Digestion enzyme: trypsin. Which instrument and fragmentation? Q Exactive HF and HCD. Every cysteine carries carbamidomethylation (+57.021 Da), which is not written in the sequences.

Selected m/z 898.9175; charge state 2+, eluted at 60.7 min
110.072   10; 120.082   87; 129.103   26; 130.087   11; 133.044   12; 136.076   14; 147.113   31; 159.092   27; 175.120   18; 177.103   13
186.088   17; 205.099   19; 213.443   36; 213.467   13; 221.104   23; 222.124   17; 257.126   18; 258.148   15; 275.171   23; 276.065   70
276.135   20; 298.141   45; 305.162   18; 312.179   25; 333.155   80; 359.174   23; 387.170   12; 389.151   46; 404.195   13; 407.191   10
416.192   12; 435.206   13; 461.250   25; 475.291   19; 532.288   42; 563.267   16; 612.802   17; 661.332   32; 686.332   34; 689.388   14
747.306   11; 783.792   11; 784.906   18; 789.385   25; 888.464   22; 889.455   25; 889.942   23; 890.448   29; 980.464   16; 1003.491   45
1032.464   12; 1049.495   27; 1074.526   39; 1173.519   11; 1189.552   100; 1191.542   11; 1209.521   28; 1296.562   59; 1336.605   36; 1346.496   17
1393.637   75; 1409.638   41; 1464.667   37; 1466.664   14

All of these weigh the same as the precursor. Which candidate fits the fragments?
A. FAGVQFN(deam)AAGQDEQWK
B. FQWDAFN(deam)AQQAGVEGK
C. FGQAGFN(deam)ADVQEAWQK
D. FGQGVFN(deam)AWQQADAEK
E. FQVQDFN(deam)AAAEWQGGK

C
In terms of matched b and y ions, the counts are 6 for A, 3 for B, 16 for C, 5 for D and 3 for E.

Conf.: 0.99
Interpreted peaks: [(120.08, "imm(F)"), (129.10, "y(1)-H2O"), (130.09, "y(1)-NH3"), (147.11, "y(1)"), (159.09, "imm(W)"), (177.10, "a(2)"), (186.09, "GQ internal"), (205.10, "b(2)"), (257.13, "GQA internal"), (258.15, "y(2)-NH3"), (275.17, "y(2)"), (276.14, "AGF internal"), (305.16, "a(3)"), (333.16, "b(3)"), (387.17, "b(4)-NH3"), (404.20, "b(4)"), (461.25, "y(3)"), (532.29, "y(4)"), (661.33, "y(5)"), (789.39, "y(6)"), (888.46, "y(7)"), (1003.49, "y(8)"), (1074.53, "y(9)"), (1189.55, "y(10)"), (1336.61, "b(13)"), (1393.64, "y(12)"), (1464.67, "y(13)")]